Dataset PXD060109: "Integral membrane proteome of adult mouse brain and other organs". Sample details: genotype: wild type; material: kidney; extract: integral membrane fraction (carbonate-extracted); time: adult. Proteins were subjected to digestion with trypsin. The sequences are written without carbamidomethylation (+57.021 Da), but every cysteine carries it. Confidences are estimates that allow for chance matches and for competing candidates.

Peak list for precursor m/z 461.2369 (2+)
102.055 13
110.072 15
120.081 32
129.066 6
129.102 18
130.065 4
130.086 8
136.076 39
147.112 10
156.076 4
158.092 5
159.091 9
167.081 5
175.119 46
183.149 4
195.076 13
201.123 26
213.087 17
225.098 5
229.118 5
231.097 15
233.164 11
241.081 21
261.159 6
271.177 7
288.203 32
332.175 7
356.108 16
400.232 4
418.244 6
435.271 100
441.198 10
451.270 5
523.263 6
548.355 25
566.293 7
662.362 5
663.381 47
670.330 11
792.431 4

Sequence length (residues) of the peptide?
Residues: 7.

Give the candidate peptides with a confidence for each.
{"EEDIFIR": "very likely"}

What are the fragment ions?
102.055 a1, 120.081 imm(F), 158.092 y1-17, 175.119 y1, 201.123 DI-28 internal, 229.118 DI internal, 231.097 a2, 233.164 IF-28 internal, 241.081 b2-18, 261.159 IF internal, 271.177 y2-17, 288.203 y2, 356.108 b3-18, 418.244 y3-17, 435.271 y3, 548.355 y4, 663.381 y5, 792.431 y6

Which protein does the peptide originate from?
Peroxisomal membrane protein 11C (Pex11g, Q6P6M5), residues 84 to 90 (not unique: other genes encoding it, 1).